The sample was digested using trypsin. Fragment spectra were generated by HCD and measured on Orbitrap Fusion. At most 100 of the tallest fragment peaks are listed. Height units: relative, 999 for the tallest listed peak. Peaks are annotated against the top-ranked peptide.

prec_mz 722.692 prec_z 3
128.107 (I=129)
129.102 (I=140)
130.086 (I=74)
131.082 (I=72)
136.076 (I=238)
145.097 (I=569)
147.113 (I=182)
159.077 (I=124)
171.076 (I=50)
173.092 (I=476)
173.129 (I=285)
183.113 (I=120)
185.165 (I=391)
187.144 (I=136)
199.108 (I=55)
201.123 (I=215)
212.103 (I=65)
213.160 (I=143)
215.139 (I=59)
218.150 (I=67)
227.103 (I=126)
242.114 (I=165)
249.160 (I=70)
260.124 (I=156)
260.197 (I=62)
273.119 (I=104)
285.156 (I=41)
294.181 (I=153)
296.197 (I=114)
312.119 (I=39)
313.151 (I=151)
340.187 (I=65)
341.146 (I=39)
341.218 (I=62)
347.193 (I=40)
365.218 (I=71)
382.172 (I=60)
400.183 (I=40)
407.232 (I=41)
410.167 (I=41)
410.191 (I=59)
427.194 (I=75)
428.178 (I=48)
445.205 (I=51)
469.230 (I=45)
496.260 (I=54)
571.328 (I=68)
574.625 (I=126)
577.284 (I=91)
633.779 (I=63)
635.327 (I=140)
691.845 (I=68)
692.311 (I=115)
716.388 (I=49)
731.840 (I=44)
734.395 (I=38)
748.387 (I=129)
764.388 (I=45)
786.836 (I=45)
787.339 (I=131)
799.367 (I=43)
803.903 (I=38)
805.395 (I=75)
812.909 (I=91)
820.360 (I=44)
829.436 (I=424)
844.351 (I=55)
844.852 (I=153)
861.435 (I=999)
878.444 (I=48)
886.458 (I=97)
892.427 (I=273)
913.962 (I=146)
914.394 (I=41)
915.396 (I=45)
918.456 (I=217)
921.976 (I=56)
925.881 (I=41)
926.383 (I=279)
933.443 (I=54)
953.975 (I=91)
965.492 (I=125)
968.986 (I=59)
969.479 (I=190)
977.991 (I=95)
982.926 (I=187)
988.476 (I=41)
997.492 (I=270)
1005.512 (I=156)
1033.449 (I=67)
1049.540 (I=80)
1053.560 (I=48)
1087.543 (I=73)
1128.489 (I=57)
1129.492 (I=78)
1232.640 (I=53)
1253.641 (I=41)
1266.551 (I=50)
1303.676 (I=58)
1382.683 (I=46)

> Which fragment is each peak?
147.11 (y1+), 260.20 (y2+), 407.23 (y3+), 635.33 (y5+), 734.40 (y6+), 1053.56 (y8+), 1253.64 (y10+), 1382.68 (y11+), 691.85 (y11++), 748.39 (y12++), 812.91 (y13++), 861.44 (y14++), 918.46 (y15++), 953.98 (y16++), 997.49 (y17++), 173.09 (b2+), 260.12 (b3+), 445.21 (b5+), 129.10 (y1-H2O+), 130.09 (y1-NH3+), 571.33 (y5-CH4SO+), 716.39 (y12-CH4SO++), 803.90 (y13-H2O++), 829.44 (y14-CH4SO++), 886.46 (y15-CH4SO++), 921.98 (y16-CH4SO++), 965.49 (y17-CH4SO++), 242.11 (b3-H2O+), 313.15 (b4-H2O+), 427.19 (b5-H2O+), 428.18 (b5-NH3+), 145.10 (a2+), 273.12 (SAN internal), 340.19 (PEL internal), 341.15 (NPE internal), 469.23 (PELE internal), 136.08 (immonium Y)

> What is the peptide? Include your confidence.
TASANPELEEAYRVPMM[Oxidation]LK
Estimated probability: 0.90
Also possible: TASANPELEEAYRVPM[Oxidation]MLK, 0.05
Positional isomers that this scan does not fully resolve.
Looks chimeric with: LVQAEVSHANILSIDTEEAK (3+), giving 213.16 (b2+), 218.15 (y2+), 341.22 (b3+), 347.19 (y3+), 577.28 (y5+), 692.31 (y6+), 805.40 (y7+), 892.43 (y8+), 1005.51 (y9+), 1049.54 (b10+), 1232.64 (y11+), 1303.68 (y12+)